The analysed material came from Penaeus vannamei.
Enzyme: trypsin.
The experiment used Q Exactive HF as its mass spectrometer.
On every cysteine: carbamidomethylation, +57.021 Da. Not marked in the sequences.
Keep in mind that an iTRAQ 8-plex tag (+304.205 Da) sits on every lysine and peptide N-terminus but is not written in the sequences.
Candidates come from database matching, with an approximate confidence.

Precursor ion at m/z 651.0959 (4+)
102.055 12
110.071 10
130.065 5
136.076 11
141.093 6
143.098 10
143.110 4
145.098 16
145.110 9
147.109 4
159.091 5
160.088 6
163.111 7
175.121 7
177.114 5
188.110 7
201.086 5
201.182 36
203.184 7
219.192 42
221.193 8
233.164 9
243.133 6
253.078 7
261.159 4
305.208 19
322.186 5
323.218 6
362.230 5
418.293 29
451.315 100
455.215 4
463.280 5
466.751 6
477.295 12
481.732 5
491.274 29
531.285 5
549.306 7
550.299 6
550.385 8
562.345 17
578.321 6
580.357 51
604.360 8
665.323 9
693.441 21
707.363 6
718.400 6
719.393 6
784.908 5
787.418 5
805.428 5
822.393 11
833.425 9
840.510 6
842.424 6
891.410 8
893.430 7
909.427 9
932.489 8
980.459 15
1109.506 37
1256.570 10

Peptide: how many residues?
The peptide has 18 residues.

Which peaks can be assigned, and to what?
[(102.06, "imm E"), (175.12, "y1+"), (305.21, "tag ion"), (322.19, "y2+"), (362.23, "b1+"), (463.28, "a2+"), (491.27, "b2+"), (550.30, "y4+"), (604.36, "b3+"), (665.32, "y5+"), (718.40, "b5+"), (784.91, "y10++"), (787.42, "b6-H2O+"), (805.43, "b6+"), (833.43, "y11-H2O++"), (842.42, "y11++"), (893.43, "y7+")]

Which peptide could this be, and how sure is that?
GELGGSLDDQKEVDEVFR, 99%
Probable second peptide in the scan: ICEDSAEFLEK, charge 3, m/z 650.34; its peaks: y1+ 451.32, b2+ 578.32, y2+ 580.36, y3+ 693.44, b3+ 707.36, b4+ 822.39, y4+ 840.51, b5+ 909.43, b6+ 980.46, b7+ 1109.51, b8+ 1256.57